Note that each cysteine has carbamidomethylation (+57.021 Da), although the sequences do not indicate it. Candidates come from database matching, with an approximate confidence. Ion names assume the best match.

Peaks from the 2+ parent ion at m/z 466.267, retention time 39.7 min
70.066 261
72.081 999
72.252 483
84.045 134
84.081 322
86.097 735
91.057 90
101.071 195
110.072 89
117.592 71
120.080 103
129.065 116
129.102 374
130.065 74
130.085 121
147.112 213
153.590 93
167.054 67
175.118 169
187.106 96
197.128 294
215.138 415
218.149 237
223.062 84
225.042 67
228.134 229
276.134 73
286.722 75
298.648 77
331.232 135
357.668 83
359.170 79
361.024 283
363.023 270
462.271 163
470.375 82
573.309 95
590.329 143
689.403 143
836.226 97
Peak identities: y1 +K at 147.11, y2 +A at 218.15, y3 +L at 331.23, y4 +M at 462.27, y5 +Q at 590.33, y6 +V at 689.40, y1-H2O at 129.10, y1-NH3 at 130.09, y5-NH3 at 573.31, a2 at 215.14, internal VQ at 228.13, Imm-V at 72.08, Imm-E-H2O at 84.05, Imm-K-NH3 at 84.08, Imm-L/I at 86.10, Imm-Q at 101.07
Plausible peptides:
#1 EIVQMLAK - high
Molecular formula: C41H74N10O12S
Calculated monoisotopic mass: 930.5208 Da
Protein: Long-chain fatty acid-CoA ligase (fadD, A0A0K2GFN8)
Organism: Nitrospira moscoviensis
Measured neutral mass: 930.519 Da
Residues the ladder does not order: E1-I2

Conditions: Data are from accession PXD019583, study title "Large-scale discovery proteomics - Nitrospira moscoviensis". Material from Nitrospira moscoviensis was analysed. Sample details: run type: fraction series; strain: M-1; genome: NZ_CP011801.1; material: cells; medium: NOB mineral salts medium with nitrite; setting: membrane bioreactor, steady state; extract: soluble protein fraction, high pH reversed-phase fractionated; fraction: high pH fraction 8. Digestion: trypsin. Spectra were acquired on Q Exactive.